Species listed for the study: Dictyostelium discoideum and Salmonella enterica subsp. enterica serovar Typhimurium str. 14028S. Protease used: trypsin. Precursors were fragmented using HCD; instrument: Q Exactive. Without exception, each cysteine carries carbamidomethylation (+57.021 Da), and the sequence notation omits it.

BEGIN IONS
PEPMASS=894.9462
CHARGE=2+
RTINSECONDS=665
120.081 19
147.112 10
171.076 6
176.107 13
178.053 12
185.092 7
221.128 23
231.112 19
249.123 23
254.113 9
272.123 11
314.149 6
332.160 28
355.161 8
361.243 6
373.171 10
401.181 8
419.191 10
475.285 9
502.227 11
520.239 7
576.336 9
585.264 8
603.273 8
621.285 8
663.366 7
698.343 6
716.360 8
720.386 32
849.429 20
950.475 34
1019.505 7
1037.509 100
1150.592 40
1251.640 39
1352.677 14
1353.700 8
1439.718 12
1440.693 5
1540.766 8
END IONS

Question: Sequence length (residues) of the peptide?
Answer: It has 17 residues.

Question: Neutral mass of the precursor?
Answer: The m/z less the proton mass (1.00728), all multiplied by 2, is 1787.878 Da.

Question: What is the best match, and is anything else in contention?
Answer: FTTSTTLSTEGSTNTIK
Confidence in the match: 99%

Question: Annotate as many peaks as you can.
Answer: 1037.509 [y10]; 1150.592 [y11]; 1251.640 [y12]; 950.475 [y9]; 720.386 [y7]; 332.160 [b3-H2O]; 249.123 [b2]; 221.128 [a2]; 849.429 [y8]; 120.081 [Imm-F]; 231.112 [b2-H2O]; 1352.677 [y13]; 1439.718 [y14]; 147.112 [y1]; 419.191 [b4-H2O]; 576.336 [y5]; 475.285 [y4]; 1540.766 [y15]; 621.285 [b6-H2O]; 663.366 [y6]; 520.239 [b5-H2O]; 1019.505 [y10-H2O]; 361.243 [y3]